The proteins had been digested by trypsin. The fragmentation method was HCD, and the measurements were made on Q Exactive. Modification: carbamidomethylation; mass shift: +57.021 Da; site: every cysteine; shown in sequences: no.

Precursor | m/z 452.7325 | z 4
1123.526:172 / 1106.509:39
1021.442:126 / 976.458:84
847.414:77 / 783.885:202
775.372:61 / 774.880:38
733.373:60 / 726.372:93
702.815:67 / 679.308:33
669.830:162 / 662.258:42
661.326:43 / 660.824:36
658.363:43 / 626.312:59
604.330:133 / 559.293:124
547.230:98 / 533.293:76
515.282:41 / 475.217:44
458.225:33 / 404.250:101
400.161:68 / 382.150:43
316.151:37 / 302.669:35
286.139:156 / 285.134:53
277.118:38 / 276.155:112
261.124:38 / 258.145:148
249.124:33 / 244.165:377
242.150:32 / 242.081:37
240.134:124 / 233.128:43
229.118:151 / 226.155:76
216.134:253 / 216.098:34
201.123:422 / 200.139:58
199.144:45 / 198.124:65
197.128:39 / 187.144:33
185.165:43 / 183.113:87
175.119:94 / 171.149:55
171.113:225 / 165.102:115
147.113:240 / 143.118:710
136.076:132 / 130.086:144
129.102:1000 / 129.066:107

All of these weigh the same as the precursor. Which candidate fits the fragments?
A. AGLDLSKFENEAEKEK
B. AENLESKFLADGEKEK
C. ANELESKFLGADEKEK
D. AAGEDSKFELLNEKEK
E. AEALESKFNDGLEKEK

Select A (AGLDLSKFENEAEKEK).

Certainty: high, 99%
Peaks accounted for: b2 at 129.07; y1-H2O at 129.10; y1-NH3 at 130.09; y1 at 147.11; b3 at 242.15; y2-H2O at 258.15; y2 at 276.16; internal GLD at 286.14; y5++ at 302.67; internal DLS at 316.15; y3 at 404.25; internal EAEK at 458.23; y4-H2O at 515.28; y4 at 533.29; y5 at 604.33; y10++ at 626.31; y11-H2O++ at 660.82; y11-H2O++ 13C at 661.33; y11++ at 669.83; y12++ at 726.37; y6 at 733.37; y13-H2O++ at 774.88; y13-NH3++ at 775.37; y13++ at 783.89; y7 at 847.41; y8 at 976.46; y9-NH3 at 1106.51; y9 at 1123.53